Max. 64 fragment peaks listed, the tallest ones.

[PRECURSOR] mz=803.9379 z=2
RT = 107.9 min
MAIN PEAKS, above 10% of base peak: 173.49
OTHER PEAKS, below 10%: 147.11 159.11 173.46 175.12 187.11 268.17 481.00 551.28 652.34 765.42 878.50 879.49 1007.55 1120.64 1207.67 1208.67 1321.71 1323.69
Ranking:
1. VSVNSLELLTQFEK (99%)
Formula: C72H119N17O24
Monoisotopic mass: 1605.8614 Da
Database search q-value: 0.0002
Identified fragments:
- y1, 147.11
- a2, 159.11
- b2, 187.11
- b3-H2O, 268.17
- y4, 551.28
- y5, 652.34
- y6, 765.42
- y7, 878.50
- y8, 1007.55
- y9, 1120.64
- y10, 1207.67
- y10 13C, 1208.67
- y11, 1321.71

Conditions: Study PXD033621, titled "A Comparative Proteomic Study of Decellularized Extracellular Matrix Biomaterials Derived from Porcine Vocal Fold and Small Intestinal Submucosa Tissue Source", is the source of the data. Sample source (organism): Sus scrofa. Recorded for this sample: material: small intestinal submucosa; treatment: decellularized (commercial). The digest was prepared with trypsin. Recorded on Orbitrap Fusion.